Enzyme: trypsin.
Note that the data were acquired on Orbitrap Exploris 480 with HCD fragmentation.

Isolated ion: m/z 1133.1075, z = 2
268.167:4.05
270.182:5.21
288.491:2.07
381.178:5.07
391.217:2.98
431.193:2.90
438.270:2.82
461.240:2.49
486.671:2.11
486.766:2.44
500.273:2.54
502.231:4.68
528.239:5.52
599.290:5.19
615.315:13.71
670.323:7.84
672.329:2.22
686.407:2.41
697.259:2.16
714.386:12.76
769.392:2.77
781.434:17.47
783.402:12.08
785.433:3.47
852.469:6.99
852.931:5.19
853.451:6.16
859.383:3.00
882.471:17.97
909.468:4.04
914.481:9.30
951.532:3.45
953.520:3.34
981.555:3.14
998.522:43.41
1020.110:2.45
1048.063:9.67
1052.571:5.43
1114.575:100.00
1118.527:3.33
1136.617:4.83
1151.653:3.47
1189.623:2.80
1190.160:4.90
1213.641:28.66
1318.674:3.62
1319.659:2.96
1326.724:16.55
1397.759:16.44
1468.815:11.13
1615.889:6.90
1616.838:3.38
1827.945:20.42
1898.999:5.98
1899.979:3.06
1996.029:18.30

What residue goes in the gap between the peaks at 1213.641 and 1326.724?
Gap 113.083: leucine or isoleucine (L/I), residue mass 113.084.

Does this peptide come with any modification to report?
No, nothing to report.

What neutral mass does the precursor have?
Take the m/z, subtract 1.00728, multiply what remains by 2, and you get 2264.200 Da.

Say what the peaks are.
y9 1114.575, y10 1213.641, y11 1326.724, y12 1397.759, y13 1468.815, y14 1615.889, y16 1827.945, y16++ 914.481, y17 1898.999, y18 1996.029, y18++ 998.522, y19++ 1048.063, b3 270.182, b5 438.270, b11 1052.571, b12 1151.653, internal-VPA 268.167, internal-PAPD 381.178, internal-APDF 431.193, internal-PDFAA 502.231, internal-PDFAAL 615.315

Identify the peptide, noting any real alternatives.
AVVPAPDFAALVPLETEQLER
Est. probability: 0.99
Runners-up: nothing close

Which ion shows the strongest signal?
m/z 1114.575, ion y9, the last 9 residues (PLETEQLER), charge 1+.